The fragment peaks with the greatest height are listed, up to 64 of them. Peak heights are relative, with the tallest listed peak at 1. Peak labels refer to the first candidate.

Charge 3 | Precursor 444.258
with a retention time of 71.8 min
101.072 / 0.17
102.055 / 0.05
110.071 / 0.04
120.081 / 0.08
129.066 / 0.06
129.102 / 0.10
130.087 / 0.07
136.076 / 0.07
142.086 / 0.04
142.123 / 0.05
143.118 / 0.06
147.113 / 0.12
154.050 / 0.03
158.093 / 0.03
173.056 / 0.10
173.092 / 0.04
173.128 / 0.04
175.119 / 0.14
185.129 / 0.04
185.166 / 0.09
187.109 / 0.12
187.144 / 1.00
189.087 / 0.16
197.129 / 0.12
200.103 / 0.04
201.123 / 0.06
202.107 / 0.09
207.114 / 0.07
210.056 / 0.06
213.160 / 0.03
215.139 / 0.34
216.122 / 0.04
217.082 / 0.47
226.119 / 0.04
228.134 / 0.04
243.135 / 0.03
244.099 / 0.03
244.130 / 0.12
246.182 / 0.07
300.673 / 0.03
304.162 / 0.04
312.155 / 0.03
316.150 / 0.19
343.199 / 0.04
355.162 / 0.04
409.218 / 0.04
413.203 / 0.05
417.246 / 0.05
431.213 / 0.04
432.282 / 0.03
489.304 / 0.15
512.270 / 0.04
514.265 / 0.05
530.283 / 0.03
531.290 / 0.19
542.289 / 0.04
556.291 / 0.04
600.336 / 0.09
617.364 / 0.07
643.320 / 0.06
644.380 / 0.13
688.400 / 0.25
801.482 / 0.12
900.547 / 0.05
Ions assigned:
* 101.072 = imm. Q
* 102.055 = imm. E
* 129.102 = y1-H2O
* 130.087 = y1-NH3
* 147.113 = y1
* 173.128 = internal IS-CO
* 185.129 = internal IA
* 185.166 = internal VI-CO
* 187.144 = a2
* 189.087 = internal SE-CO
* 197.129 = b2-H2O
* 200.103 = internal AQ
* 201.123 = internal IS
* 213.160 = internal VI
* 215.139 = b2
* 217.082 = internal SE
* 244.130 = internal GK[Carboxymethyl]
* 246.182 = y2
* 300.673 = y5-NH3(2+)
* 316.150 = internal SEV
* 343.199 = internal GK[Carboxymethyl]V
* 413.203 = b4-H2O
* 431.213 = b4
* 432.282 = y3
* 489.304 = y4
* 512.270 = b5-H2O
* 530.283 = b5
* 600.336 = y5-NH3
* 617.364 = y5
* 688.400 = y6
* 801.482 = y7
* 900.547 = y8
Possible sequences:
1. TISEVIAQGK[Carboxymethyl]VK | medium
Neutral mass: 1329.752 Da

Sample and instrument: Organisms in this study: Caenorhabditis elegans and Homo sapiens. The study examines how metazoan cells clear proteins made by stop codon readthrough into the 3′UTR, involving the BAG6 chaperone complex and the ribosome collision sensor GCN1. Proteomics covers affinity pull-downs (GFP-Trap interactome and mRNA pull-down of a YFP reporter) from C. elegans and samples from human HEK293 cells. The protease used was trypsin. Acquired on Q Exactive HF with HCD.